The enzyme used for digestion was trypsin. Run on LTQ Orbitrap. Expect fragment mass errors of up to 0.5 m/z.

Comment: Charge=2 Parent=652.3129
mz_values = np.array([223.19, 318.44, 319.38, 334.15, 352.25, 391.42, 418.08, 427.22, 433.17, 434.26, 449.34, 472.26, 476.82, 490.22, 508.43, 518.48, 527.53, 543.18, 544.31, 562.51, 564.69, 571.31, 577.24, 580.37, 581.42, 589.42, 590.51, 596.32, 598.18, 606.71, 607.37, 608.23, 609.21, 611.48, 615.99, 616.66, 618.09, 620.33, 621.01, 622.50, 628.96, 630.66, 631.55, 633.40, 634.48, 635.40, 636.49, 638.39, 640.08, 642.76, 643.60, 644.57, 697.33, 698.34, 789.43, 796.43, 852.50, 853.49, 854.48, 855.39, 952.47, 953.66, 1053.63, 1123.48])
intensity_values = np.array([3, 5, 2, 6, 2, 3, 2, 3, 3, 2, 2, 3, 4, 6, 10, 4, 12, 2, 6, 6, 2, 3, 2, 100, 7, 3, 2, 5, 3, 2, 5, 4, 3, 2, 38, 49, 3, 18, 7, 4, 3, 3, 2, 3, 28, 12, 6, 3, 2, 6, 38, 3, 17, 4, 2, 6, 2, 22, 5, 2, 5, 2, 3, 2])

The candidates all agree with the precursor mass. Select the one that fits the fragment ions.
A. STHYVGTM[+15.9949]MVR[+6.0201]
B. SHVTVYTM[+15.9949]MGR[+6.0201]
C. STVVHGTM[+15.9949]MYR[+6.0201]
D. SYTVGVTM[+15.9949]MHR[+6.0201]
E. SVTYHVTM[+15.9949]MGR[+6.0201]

D
The b and y ion matches total 4 for A, 3 for B, 6 for C, 18 for D and 6 for E.

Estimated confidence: 0.95
Explained peaks:
ion	m/z
precursor-H2O(2+)	643.60
y_7	853.49
y_5	697.33
y_9(2+)	527.53
b_5	508.43
y_6	796.43
b_3-H2O	334.15
b_5-H2O	490.22
y_8	952.47
b_6	607.37
y_7 M+1	854.48
y_4	596.32
y_5 M+1	698.34
y_8(2+)	476.82
b_6-H2O	589.42
a_2	223.19
y_7(2+)	427.22
y_9	1053.63
b_4-H2O	433.17
b_10	1123.48
y_3	449.34
b_3	352.25
y_8 M+1	953.66
b_8	855.39